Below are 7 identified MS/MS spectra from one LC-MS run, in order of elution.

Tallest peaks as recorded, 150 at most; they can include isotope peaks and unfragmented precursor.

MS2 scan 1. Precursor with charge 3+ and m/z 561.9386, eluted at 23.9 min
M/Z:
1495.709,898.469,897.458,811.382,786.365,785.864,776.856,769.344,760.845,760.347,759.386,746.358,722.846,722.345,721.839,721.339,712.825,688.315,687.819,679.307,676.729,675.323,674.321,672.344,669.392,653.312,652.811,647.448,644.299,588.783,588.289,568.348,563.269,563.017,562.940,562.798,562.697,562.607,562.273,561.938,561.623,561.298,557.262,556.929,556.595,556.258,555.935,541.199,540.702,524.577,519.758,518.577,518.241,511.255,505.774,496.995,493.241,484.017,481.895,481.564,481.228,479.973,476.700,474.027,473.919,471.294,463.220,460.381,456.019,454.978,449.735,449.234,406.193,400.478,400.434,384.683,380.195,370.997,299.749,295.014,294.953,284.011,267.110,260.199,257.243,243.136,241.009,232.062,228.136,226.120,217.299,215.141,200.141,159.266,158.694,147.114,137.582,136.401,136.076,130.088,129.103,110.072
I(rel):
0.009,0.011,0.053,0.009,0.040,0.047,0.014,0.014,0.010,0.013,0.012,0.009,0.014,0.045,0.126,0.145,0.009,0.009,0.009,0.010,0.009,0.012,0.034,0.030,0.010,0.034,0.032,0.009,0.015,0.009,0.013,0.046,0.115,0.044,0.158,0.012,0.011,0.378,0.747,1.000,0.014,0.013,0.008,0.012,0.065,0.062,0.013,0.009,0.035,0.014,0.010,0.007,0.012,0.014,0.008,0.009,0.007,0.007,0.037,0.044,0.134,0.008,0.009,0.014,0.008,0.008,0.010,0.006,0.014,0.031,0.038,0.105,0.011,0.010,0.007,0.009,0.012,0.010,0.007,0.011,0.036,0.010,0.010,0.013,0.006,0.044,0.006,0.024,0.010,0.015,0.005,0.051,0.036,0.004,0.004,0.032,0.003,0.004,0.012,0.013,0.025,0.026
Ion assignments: {"147.114": "y1", "511.255": "y4", "674.321": "y5", "811.382": "y6", "406.193": "y6^2", "463.220": "y7^2", "519.758": "y8^2", "588.289": "y9^2", "652.811": "y10^2", "721.339": "y11^2", "481.228": "y11^3", "785.864": "y12^2", "243.136": "b2", "380.195": "b3", "759.386": "b6", "644.299": "b10^2", "687.819": "b11^2", "769.344": "b12^2", "129.103": "y1-H2O", "130.088": "y1-NH3", "493.241": "y4-H2O", "712.825": "y11-NH3^2", "776.856": "y12-H2O^2", "679.307": "b11-NH3^2", "760.347": "b12-H2O^2", "215.141": "a2", "555.935": "precursor-H2O^3", "556.258": "precursor-NH3^3", "561.938": "precursor^3", "200.141": "internal LN-CO", "228.136": "internal LN", "267.110": "internal EH", "110.072": "Imm-H", "136.076": "Imm-Y", "481.564": "y11^3 iso1", "481.895": "y11^3 iso2", "556.595": "precursor-NH3^3 iso1", "556.929": "precursor-NH3^3 iso2", "557.262": "precursor-NH3^3 iso3", "562.273": "precursor^3 iso1", "562.607": "precursor^3 iso2", "562.940": "precursor^3 iso3", "653.312": "y10^2 iso1", "675.323": "y5 iso1", "688.315": "b11^2 iso1", "721.839": "y11^2 iso1", "722.345": "y11^2 iso2", "722.846": "y11^2 iso3", "760.845": "b12-H2O^2 iso1", "786.365": "y12^2 iso1"}
Candidate peptides:
  IEHEHLNHYNSYK (99%)

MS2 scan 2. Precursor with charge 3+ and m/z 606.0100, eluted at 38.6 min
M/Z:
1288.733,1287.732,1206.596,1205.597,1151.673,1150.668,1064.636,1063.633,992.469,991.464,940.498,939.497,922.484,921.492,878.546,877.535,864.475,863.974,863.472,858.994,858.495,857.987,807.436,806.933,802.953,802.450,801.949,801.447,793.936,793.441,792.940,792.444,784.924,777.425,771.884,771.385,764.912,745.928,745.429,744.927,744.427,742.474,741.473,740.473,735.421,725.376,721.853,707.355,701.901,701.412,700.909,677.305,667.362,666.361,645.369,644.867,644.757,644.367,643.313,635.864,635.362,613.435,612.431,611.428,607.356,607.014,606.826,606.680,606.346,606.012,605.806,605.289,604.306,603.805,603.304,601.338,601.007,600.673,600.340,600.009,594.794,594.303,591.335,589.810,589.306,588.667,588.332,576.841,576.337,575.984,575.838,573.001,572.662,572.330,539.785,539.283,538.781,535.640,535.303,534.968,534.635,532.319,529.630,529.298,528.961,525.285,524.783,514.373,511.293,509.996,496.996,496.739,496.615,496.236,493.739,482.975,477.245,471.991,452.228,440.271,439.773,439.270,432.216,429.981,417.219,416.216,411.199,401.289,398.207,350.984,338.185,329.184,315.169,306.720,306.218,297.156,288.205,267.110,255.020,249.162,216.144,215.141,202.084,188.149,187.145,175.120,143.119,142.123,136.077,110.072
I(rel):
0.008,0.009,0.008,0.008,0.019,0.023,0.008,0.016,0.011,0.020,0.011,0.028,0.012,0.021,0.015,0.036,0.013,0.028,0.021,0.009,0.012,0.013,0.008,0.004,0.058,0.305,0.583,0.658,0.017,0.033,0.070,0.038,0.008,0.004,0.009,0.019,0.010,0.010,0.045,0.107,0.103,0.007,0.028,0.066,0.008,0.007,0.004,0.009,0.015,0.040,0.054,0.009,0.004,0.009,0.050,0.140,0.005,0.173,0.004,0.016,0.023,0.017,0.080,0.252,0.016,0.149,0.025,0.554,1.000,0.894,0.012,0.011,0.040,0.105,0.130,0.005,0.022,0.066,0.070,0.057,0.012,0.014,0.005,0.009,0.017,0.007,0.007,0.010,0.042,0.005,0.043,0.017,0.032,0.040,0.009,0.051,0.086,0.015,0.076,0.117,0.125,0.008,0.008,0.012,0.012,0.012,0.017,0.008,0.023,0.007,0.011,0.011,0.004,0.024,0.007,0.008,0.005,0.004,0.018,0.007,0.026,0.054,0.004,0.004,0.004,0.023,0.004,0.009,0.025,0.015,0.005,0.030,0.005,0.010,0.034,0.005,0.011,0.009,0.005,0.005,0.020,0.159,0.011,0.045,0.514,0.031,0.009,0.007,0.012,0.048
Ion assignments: {"175.120": "y1", "288.205": "y2", "401.289": "y3", "514.373": "y4", "611.428": "y5", "306.218": "y5^2", "740.473": "y6", "877.535": "y7", "439.270": "y7^2", "1063.633": "y9", "532.319": "y9^2", "1150.668": "y10", "575.838": "y10^2", "1287.732": "y11", "644.367": "y11^2", "700.909": "y12^2", "744.427": "y13^2", "801.447": "y14^2", "534.635": "y14^3", "857.987": "y15^2", "572.330": "y15^3", "215.141": "b2", "329.184": "b3", "416.216": "b4", "666.361": "b6", "939.497": "b9", "538.781": "b10^2", "1205.597": "b11", "603.304": "b11^2", "764.912": "b14^2", "635.362": "y11-H2O^2", "735.421": "y13-H2O^2", "792.444": "y14-H2O^2", "792.940": "y14-NH3^2", "398.207": "b4-H2O", "511.293": "b5-H2O", "921.492": "b9-H2O", "594.303": "b11-H2O^2", "594.794": "b11-NH3^2", "643.313": "b12-NH3^2", "187.145": "a2", "600.009": "precursor-H2O^3", "600.340": "precursor-NH3^3", "606.012": "precursor^3", "202.084": "internal NS", "267.110": "internal HE", "297.156": "internal INS-H2O", "315.169": "internal INS", "338.185": "internal SIH", "411.199": "internal HSSV", "452.228": "internal NSIH", "110.072": "Imm-H", "188.149": "a2 iso1", "216.144": "b2 iso1", "306.720": "y5^2 iso1", "417.219": "b4 iso1", "439.773": "y7^2 iso1", "440.271": "y7^2 iso2", "534.968": "y14^3 iso1", "535.303": "y14^3 iso2", "535.640": "y14^3 iso3", "539.283": "b10^2 iso1", "539.785": "b10^2 iso2", "572.662": "y15^3 iso1", "573.001": "y15^3 iso2", "576.337": "y10^2 iso1", "576.841": "y10^2 iso2", "600.673": "precursor-NH3^3 iso1", "601.007": "precursor-NH3^3 iso2", "601.338": "precursor-NH3^3 iso3", "603.805": "b11^2 iso1", "604.306": "b11^2 iso2", "606.346": "precursor^3 iso1", "606.680": "precursor^3 iso2", "607.014": "precursor^3 iso3", "612.431": "y5 iso1", "613.435": "y5 iso2", "635.864": "y11-H2O^2 iso1", "644.867": "y11^2 iso1", "645.369": "y11^2 iso2", "667.362": "b6 iso1", "701.412": "y12^2 iso1", "741.473": "y6 iso1", "742.474": "y6 iso2", "744.927": "y13^2 iso1", "745.429": "y13^2 iso2", "745.928": "y13^2 iso3", "793.441": "y14-NH3^2 iso1", "801.949": "y14^2 iso1", "802.450": "y14^2 iso2", "802.953": "y14^2 iso3", "858.495": "y15^2 iso1", "858.994": "y15^2 iso2", "878.546": "y7 iso1", "940.498": "b9 iso1", "1064.636": "y9 iso1", "1151.673": "y10 iso1", "1206.596": "b11 iso1", "1288.733": "y11 iso1"}
Candidate peptides:
  TINSIHSSVHEPLLIR (99%)

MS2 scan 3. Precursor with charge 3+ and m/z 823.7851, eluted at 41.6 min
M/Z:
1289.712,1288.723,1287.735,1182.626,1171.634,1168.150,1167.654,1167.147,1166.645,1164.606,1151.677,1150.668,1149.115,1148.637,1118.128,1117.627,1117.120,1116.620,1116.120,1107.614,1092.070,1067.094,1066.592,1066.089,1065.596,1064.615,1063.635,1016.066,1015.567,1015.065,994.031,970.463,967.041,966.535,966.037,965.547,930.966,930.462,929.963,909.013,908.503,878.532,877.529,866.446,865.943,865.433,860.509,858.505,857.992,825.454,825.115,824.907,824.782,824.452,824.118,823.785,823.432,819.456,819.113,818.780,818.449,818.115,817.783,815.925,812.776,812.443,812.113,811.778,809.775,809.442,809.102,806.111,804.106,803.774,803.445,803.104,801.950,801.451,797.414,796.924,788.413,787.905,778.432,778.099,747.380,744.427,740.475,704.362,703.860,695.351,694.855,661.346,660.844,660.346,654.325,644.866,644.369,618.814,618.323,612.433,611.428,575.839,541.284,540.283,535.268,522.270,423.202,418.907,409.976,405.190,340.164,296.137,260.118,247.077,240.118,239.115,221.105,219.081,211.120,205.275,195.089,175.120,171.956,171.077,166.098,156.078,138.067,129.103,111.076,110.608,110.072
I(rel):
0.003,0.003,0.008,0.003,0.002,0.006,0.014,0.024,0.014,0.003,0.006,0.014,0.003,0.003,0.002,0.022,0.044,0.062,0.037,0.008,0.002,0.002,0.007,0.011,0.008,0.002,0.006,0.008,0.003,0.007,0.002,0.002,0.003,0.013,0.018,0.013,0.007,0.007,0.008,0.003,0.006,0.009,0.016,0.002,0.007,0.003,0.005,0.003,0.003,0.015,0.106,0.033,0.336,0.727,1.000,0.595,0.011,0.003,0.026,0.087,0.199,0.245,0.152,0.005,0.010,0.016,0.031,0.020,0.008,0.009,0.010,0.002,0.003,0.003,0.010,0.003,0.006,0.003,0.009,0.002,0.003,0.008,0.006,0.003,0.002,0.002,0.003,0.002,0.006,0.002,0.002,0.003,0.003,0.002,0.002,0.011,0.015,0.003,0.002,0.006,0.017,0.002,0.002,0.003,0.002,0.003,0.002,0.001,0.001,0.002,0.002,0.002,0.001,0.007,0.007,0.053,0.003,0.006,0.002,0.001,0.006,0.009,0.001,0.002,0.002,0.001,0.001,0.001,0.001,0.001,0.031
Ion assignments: {"175.120": "y1", "611.428": "y5", "740.475": "y6", "877.529": "y7", "1063.635": "y9", "1150.668": "y10", "575.839": "y10^2", "1287.735": "y11", "644.369": "y11^2", "744.427": "y13^2", "801.451": "y14^2", "857.992": "y15^2", "908.503": "y16^2", "965.547": "y17^2", "1015.065": "y18^2", "1065.596": "y19^2", "1116.120": "y20^2", "1166.645": "y21^2", "778.099": "y21^3", "239.115": "b2", "340.164": "b3", "540.283": "b5", "654.325": "b6", "535.268": "b10^2", "1182.626": "b11", "660.346": "b12^2", "703.860": "b13^2", "747.380": "b14^2", "796.924": "b15^2", "865.433": "b16^2", "929.963": "b17^2", "860.509": "y7-NH3", "1107.614": "y20-NH3^2", "221.105": "b2-H2O", "423.202": "b4-H2O", "522.270": "b5-H2O", "1164.606": "b11-H2O", "694.855": "b13-H2O^2", "787.905": "b15-H2O^2", "211.120": "a2", "817.783": "precursor-H2O^3", "823.785": "precursor^3", "110.072": "Imm-H", "111.076": "Imm-H iso1", "240.118": "b2 iso1", "541.284": "b5 iso1", "612.433": "y5 iso1", "644.866": "y11^2 iso1", "660.844": "b12^2 iso1", "661.346": "b12^2 iso2", "695.351": "b13-H2O^2 iso1", "704.362": "b13^2 iso1", "778.432": "y21^3 iso1", "788.413": "b15-H2O^2 iso1", "818.115": "precursor-H2O^3 iso1", "818.449": "precursor-H2O^3 iso2", "818.780": "precursor-H2O^3 iso3", "824.118": "precursor^3 iso1", "824.452": "precursor^3 iso2", "824.782": "precursor^3 iso3", "878.532": "y7 iso1", "909.013": "y16^2 iso1", "930.462": "b17^2 iso1", "930.966": "b17^2 iso2", "1015.567": "y18^2 iso1", "1066.089": "y19^2 iso1", "1066.592": "y19^2 iso2", "1067.094": "y19^2 iso3", "1116.620": "y20^2 iso1", "1117.120": "y20^2 iso2", "1117.627": "y20^2 iso3", "1151.677": "y10 iso1", "1167.147": "y21^2 iso1", "1167.654": "y21^2 iso2", "1168.150": "y21^2 iso3"}
Candidate peptides:
  HTTTVNTINSIHSSVHEPLLIR (99%)

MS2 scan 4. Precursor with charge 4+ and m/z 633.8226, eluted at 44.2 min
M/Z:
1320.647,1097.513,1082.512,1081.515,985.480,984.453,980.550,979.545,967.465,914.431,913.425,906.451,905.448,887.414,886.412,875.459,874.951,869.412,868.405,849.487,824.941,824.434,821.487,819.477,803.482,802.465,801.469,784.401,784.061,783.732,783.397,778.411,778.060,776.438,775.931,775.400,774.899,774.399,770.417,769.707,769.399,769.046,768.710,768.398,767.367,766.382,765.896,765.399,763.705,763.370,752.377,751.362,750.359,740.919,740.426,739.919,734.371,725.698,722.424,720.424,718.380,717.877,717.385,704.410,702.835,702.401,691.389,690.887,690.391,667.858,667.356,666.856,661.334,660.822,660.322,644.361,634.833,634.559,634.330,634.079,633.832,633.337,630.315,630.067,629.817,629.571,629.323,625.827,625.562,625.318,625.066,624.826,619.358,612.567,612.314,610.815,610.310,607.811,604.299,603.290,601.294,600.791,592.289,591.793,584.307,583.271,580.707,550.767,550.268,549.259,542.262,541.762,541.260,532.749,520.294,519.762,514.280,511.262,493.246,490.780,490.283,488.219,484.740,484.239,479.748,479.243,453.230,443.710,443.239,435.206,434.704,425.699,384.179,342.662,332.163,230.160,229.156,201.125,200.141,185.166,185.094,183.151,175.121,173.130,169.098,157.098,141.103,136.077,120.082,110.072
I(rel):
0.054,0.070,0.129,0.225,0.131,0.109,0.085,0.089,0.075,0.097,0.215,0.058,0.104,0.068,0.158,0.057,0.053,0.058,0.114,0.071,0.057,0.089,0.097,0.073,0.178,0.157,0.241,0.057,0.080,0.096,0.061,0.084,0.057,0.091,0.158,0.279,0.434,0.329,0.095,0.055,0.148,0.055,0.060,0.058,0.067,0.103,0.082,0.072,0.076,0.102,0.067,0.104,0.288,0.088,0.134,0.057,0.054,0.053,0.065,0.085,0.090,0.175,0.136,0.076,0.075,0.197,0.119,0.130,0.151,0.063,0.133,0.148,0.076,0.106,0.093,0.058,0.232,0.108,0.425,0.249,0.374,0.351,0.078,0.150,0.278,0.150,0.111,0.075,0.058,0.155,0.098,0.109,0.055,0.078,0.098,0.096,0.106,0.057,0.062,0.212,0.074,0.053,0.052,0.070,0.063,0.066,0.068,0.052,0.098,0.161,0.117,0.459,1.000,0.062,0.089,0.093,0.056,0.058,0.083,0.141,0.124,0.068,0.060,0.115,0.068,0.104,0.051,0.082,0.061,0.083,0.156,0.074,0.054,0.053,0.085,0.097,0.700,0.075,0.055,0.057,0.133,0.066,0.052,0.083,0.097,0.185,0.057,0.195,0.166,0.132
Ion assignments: {"229.156": "y2", "768.398": "y7", "905.448": "y8", "453.230": "y8^2", "610.310": "y11^2", "666.856": "y12^2", "717.385": "y13^2", "774.399": "y14^2", "734.371": "y20^3", "783.397": "y21^3", "185.094": "b2", "332.163": "b3", "583.271": "b5", "342.662": "b6^2", "886.412": "b8", "443.710": "b8^2", "985.480": "b9", "493.246": "b9^2", "600.791": "b11^2", "725.698": "b20^3", "768.710": "b21^3", "765.399": "y14-H2O^2", "765.896": "y14-NH3^2", "384.179": "b7-H2O^2", "868.405": "b8-H2O", "434.704": "b8-H2O^2", "967.465": "b9-H2O", "484.239": "b9-H2O^2", "1081.515": "b10-H2O", "541.260": "b10-H2O^2", "591.793": "b11-H2O^2", "157.098": "a2", "629.323": "precursor-H2O^4", "629.571": "precursor-NH3^4", "173.130": "internal TV-CO", "201.125": "internal TV", "110.072": "Imm-H", "120.082": "Imm-F", "230.160": "y2 iso1", "435.206": "b8-H2O^2 iso1", "484.740": "b9-H2O^2 iso1", "541.762": "b10-H2O^2 iso1", "542.262": "b10-H2O^2 iso2", "601.294": "b11^2 iso1", "610.815": "y11^2 iso1", "629.817": "precursor-NH3^4 iso1", "630.067": "precursor-NH3^4 iso2", "630.315": "precursor-NH3^4 iso3", "667.356": "y12^2 iso1", "667.858": "y12^2 iso2", "769.046": "b21^3 iso1", "774.899": "y14^2 iso1", "775.400": "y14^2 iso2", "783.732": "y21^3 iso1", "784.061": "y21^3 iso2", "784.401": "y21^3 iso3", "869.412": "b8-H2O iso1", "887.414": "b8 iso1", "906.451": "y8 iso1", "1082.512": "b10-H2O iso1"}
Candidate peptides:
  SPFNHTTTVNTINSIHSSVHEPL (99%)

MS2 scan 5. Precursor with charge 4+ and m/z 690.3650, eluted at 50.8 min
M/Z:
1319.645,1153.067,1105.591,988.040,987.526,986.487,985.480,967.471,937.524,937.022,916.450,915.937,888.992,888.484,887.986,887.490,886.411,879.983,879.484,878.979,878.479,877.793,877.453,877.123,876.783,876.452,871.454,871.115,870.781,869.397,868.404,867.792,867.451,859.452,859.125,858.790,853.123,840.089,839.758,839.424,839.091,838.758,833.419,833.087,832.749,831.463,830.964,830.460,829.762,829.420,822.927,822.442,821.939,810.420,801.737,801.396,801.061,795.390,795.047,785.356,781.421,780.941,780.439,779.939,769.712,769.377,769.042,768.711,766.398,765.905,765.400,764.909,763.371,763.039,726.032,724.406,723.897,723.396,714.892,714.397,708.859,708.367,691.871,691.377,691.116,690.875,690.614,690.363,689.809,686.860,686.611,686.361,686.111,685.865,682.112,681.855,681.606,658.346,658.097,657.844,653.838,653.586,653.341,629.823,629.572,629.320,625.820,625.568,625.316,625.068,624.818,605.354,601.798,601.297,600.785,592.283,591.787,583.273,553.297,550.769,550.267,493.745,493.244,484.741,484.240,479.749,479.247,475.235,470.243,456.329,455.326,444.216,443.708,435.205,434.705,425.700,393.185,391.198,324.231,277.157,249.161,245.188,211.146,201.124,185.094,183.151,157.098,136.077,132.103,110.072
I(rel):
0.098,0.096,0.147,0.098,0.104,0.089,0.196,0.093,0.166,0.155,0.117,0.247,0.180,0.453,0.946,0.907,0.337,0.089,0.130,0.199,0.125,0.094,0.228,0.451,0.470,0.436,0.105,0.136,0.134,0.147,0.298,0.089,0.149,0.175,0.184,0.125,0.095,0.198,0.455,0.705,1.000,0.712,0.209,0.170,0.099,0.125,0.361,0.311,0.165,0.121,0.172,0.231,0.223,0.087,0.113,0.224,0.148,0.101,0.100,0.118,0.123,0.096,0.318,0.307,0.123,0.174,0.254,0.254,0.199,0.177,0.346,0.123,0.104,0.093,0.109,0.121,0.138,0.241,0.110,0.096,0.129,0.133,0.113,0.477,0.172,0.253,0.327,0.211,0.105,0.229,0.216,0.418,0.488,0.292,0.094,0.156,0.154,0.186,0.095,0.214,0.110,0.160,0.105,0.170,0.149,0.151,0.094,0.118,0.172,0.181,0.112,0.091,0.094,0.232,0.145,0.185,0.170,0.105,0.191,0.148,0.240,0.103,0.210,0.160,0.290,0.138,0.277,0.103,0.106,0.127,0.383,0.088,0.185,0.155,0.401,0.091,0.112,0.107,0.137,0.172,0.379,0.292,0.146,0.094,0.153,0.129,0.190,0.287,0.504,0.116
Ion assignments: {"132.103": "y1", "245.188": "y2", "455.326": "y4", "723.396": "y13^2", "779.939": "y14^2", "830.460": "y15^2", "887.490": "y16^2", "937.022": "y17^2", "858.790": "y23^3", "185.094": "b2", "785.356": "b7", "393.185": "b7^2", "886.411": "b8", "443.708": "b8^2", "985.480": "b9", "493.244": "b9^2", "550.267": "b10^2", "600.785": "b11^2", "768.711": "b21^3", "801.061": "b22^3", "838.758": "b23^3", "876.452": "b24^3", "714.397": "y13-H2O^2", "878.479": "y16-H2O^2", "878.979": "y16-NH3^2", "868.404": "b8-H2O", "434.705": "b8-H2O^2", "967.471": "b9-H2O", "484.240": "b9-H2O^2", "591.787": "b11-H2O^2", "592.283": "b11-NH3^2", "157.098": "a2", "685.865": "precursor-H2O^4", "686.111": "precursor-NH3^4", "690.363": "precursor^4", "183.151": "internal PL-CO", "201.124": "internal TV", "211.146": "internal PL", "324.231": "internal PLL", "110.072": "Imm-H", "435.205": "b8-H2O^2 iso1", "456.329": "y4 iso1", "484.741": "b9-H2O^2 iso1", "493.745": "b9^2 iso1", "550.769": "b10^2 iso1", "686.361": "precursor-NH3^4 iso1", "686.611": "precursor-NH3^4 iso2", "686.860": "precursor-NH3^4 iso3", "690.614": "precursor^4 iso1", "714.892": "y13-H2O^2 iso1", "723.897": "y13^2 iso1", "724.406": "y13^2 iso2", "769.042": "b21^3 iso1", "769.377": "b21^3 iso2", "769.712": "b21^3 iso3", "780.439": "y14^2 iso1", "780.941": "y14^2 iso2", "801.396": "b22^3 iso1", "801.737": "b22^3 iso2", "830.964": "y15^2 iso1", "831.463": "y15^2 iso2", "839.091": "b23^3 iso1", "839.424": "b23^3 iso2", "839.758": "b23^3 iso3", "859.125": "y23^3 iso1", "859.452": "y23^3 iso2", "876.783": "b24^3 iso1", "877.123": "b24^3 iso2", "877.453": "b24^3 iso3", "879.484": "y16-NH3^2 iso1", "879.983": "y16-NH3^2 iso2", "887.986": "y16^2 iso1", "888.484": "y16^2 iso2", "888.992": "y16^2 iso3", "937.524": "y17^2 iso1", "986.487": "b9 iso1"}
Candidate peptides:
  SPFNHTTTVNTINSIHSSVHEPLLI (99%)

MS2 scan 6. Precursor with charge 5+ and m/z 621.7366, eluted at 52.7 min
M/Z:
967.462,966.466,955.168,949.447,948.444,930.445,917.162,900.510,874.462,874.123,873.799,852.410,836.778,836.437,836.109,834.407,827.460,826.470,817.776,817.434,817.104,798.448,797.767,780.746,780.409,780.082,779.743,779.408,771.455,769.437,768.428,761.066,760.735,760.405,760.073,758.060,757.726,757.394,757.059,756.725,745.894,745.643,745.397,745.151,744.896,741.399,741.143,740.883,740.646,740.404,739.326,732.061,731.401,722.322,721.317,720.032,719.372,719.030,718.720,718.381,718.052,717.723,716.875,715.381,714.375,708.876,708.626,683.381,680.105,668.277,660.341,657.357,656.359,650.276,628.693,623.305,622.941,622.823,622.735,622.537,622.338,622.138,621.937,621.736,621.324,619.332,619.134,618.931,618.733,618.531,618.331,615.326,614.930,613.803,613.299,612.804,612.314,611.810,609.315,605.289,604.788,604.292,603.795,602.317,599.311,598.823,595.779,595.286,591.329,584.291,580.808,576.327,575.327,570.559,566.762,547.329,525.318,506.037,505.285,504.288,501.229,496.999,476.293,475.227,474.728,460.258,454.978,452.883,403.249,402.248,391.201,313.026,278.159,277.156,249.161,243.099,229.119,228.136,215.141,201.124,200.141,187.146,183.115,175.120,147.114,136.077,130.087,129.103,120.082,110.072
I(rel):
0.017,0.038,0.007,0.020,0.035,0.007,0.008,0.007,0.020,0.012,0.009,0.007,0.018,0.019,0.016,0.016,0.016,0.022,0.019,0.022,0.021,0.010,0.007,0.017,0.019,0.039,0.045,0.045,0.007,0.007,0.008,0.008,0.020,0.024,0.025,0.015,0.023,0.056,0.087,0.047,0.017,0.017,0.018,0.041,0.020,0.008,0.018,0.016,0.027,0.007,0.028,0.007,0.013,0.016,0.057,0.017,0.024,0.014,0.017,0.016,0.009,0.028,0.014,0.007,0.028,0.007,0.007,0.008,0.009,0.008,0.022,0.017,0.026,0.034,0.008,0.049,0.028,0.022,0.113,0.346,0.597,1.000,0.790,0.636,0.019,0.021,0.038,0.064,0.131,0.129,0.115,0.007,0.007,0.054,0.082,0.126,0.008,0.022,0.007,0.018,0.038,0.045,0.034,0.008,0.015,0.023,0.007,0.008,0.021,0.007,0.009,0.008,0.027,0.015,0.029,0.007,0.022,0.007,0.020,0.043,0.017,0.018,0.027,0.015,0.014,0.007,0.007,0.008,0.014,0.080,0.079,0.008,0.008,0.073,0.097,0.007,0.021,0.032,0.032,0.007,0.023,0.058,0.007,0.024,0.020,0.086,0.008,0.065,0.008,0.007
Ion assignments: {"147.114": "y1", "525.318": "y4", "656.359": "y5", "826.470": "y7", "760.073": "y21^3", "797.767": "y22^3", "836.109": "y23^3", "873.799": "y24^3", "955.168": "y26^3", "714.375": "b6", "827.460": "b7", "611.810": "b11^2", "717.723": "b20^3", "779.408": "b22^3", "817.104": "b23^3", "129.103": "y1-H2O", "130.087": "y1-NH3", "741.399": "y13-NH3^2", "618.331": "precursor-NH3^5", "621.736": "precursor^5", "110.072": "Imm-H", "120.082": "Imm-F", "612.314": "b11^2 iso1", "618.531": "precursor-NH3^5 iso1", "618.733": "precursor-NH3^5 iso2", "618.931": "precursor-NH3^5 iso3", "621.937": "precursor^5 iso1", "622.138": "precursor^5 iso2", "622.338": "precursor^5 iso3", "657.357": "y5 iso1", "715.381": "b6 iso1", "718.052": "b20^3 iso1", "718.381": "b20^3 iso2", "718.720": "b20^3 iso3", "760.405": "y21^3 iso1", "760.735": "y21^3 iso2", "761.066": "y21^3 iso3", "779.743": "b22^3 iso1", "780.082": "b22^3 iso2", "817.434": "b23^3 iso1", "817.776": "b23^3 iso2", "836.437": "y23^3 iso1", "836.778": "y23^3 iso2"}
Candidate peptides:
  KLDELDLSGNHLSAIRPGSFQGLMHLQK (90%)

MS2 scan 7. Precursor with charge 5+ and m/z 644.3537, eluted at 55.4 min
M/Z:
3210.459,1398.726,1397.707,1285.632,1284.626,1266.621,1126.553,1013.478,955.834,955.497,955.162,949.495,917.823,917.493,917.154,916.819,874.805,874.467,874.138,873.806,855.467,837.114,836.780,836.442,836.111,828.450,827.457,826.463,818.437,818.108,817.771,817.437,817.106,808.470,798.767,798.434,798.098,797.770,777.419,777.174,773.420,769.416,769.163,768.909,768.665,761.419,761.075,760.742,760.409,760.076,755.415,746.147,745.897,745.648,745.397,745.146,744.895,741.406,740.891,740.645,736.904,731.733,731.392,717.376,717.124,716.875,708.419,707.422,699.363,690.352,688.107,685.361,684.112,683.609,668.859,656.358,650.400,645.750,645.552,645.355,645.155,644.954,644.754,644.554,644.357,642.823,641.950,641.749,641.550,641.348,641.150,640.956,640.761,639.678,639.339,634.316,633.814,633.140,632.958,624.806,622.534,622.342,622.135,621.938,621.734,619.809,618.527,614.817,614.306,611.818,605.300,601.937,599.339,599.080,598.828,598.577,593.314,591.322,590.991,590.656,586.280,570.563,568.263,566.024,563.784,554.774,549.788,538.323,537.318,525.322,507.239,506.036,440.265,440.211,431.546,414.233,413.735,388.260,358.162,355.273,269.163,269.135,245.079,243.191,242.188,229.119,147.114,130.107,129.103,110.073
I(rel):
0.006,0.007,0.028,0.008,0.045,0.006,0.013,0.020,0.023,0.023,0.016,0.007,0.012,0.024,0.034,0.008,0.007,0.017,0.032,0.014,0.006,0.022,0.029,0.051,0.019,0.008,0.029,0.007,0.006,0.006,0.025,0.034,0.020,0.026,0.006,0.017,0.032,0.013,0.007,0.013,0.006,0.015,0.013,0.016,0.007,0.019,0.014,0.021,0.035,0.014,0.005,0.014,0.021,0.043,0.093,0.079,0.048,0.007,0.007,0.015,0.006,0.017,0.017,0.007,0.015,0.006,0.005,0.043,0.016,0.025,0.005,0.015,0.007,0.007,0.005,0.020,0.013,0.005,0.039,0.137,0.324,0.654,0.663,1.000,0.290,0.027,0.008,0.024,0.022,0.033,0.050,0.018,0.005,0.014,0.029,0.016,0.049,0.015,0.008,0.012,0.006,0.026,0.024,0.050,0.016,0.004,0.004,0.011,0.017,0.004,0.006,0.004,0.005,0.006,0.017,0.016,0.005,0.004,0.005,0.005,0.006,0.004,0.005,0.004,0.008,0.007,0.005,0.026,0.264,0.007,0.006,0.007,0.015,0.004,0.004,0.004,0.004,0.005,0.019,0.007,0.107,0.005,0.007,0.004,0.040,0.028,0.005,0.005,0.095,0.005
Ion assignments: {"147.114": "y1", "388.260": "y3", "525.322": "y4", "656.358": "y5", "826.463": "y7", "413.735": "y7^2", "590.656": "y16^3", "760.076": "y21^3", "797.770": "y22^3", "836.111": "y23^3", "873.806": "y24^3", "916.819": "y25^3", "955.162": "y26^3", "621.734": "y28^5", "242.188": "b2", "355.273": "b3", "599.339": "b5", "827.457": "b7", "414.233": "b7^2", "755.415": "b21^3", "798.098": "b22^3", "817.106": "b23^3", "129.103": "y1-H2O", "639.339": "y5-NH3", "614.817": "y11-NH3^2", "644.357": "precursor^5", "110.073": "Imm-H", "130.107": "y1-H2O iso1", "243.191": "b2 iso1", "590.991": "y16^3 iso1", "591.322": "y16^3 iso2", "621.938": "y28^5 iso1", "622.135": "y28^5 iso2", "644.554": "precursor^5 iso1", "644.754": "precursor^5 iso2", "644.954": "precursor^5 iso3", "760.409": "y21^3 iso1", "760.742": "y21^3 iso2", "761.075": "y21^3 iso3", "798.434": "b22^3 iso1", "798.767": "b22^3 iso2", "817.437": "b23^3 iso1", "817.771": "b23^3 iso2", "818.108": "b23^3 iso3", "836.442": "y23^3 iso1", "836.780": "y23^3 iso2", "837.114": "y23^3 iso3", "874.138": "y24^3 iso1", "874.467": "y24^3 iso2", "874.805": "y24^3 iso3", "955.497": "y26^3 iso1", "955.834": "y26^3 iso2"}
Candidate peptides:
  IKLDELDLSGNHLSAIRPGSFQGLMHLQK (99%)

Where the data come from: Biological source: Homo sapiens. The experiment used HCD for fragmentation.